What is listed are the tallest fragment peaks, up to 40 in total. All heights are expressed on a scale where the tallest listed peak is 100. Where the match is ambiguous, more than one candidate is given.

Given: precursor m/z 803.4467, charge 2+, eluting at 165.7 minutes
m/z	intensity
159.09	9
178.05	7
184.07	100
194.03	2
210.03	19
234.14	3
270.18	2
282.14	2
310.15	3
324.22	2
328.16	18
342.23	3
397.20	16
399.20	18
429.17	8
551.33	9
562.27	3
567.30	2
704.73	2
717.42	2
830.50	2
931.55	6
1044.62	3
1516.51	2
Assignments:
- 159.09: W immonium
- 234.14: y2
- 310.15: b2-H2O
- 328.16: b2
- 399.20: b3
- 562.27: b4
- 717.42: y6
- 830.50: y7
- 931.55: y8
- 1044.62: y9
ID: [Formyl]-LWAYLTIQELLSK
Estimated probability: 85%
Runners-up: nothing close
Mods: formylation on the N-terminus
Matched intensity: 27%
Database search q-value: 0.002
Precursor neutral mass: 1604.879 Da
Order taken from the database: L1-W2, Q8-L11, S12-K13

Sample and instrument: Sample from Salmo salar. The proteins underwent trypsin digestion. Data acquired on Q Exactive.